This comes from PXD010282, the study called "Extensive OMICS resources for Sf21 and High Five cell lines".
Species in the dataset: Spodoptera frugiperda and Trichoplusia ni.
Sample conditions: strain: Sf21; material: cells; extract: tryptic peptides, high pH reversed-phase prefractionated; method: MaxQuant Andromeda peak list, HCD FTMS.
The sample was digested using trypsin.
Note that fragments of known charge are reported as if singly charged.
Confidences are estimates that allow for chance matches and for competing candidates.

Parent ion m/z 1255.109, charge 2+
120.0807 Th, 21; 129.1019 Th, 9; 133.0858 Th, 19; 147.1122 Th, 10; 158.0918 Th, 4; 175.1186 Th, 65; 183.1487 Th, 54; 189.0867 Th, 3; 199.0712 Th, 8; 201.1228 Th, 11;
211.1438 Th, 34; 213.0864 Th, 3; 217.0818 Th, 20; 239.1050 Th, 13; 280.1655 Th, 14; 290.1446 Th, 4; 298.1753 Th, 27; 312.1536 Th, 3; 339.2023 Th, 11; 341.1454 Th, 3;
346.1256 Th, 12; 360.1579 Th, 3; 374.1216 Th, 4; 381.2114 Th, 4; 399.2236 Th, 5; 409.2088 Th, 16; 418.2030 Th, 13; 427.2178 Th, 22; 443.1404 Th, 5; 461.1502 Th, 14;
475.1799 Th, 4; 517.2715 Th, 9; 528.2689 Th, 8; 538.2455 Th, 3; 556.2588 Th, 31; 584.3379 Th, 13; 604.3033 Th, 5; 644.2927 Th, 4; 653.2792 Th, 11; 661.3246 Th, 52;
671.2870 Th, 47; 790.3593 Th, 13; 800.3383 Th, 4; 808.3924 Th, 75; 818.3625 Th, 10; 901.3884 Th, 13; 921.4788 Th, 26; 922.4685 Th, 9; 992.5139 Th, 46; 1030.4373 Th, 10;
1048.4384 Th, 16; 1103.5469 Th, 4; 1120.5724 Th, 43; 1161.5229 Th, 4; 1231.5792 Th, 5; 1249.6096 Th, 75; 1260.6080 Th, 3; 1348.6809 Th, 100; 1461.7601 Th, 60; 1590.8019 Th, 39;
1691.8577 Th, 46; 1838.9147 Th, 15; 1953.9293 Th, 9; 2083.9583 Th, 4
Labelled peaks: 175.1186 -> y1, 290.1446 -> y2, 418.2030 -> y3, 517.2715 -> y4, 604.3033 -> y5, 661.3246 -> y6, 808.3924 -> y7, 921.4788 -> y8, 992.5139 -> y9, 1120.5724 -> y10, 1249.6096 -> y11, 1348.6809 -> y12, 1461.7601 -> y13, 1590.8019 -> y14, 1691.8577 -> y15, 1838.9147 -> y16, 211.1438 -> b2, 298.1753 -> b3, 427.2178 -> b4, 556.2588 -> b5, 671.2870 -> b6, 818.3625 -> b7, 1048.4384 -> b9, 1161.5229 -> b10, 158.0918 -> y1-NH3, 644.2927 -> y6-NH3, 1103.5469 -> y10-NH3, 280.1655 -> b3-H2O, 409.2088 -> b4-H2O, 538.2455 -> b5-H2O, 653.2792 -> b6-H2O, 800.3383 -> b7-H2O, 901.3884 -> b8-H2O, 1030.4373 -> b9-H2O, 183.1487 -> a2, 399.2236 -> a4, 528.2689 -> a5, 790.3593 -> a7, 189.0867 -> int(SE-CO), 199.0712 -> int(SE-H2O), 201.1228 -> int(LS), 217.0818 -> int(SE), 346.1256 -> int(SEE), 374.1216 -> int(EED), 461.1502 -> int(SEED), 120.0807 -> imm(F)
Match: PLSEEDFTEIVEQAIFGSVQDR [99%]
Modifications: none
Monoisotopic mass: 2508.2020 Da
Matched intensity: 90%
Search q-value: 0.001
Order taken from the database: P1-L2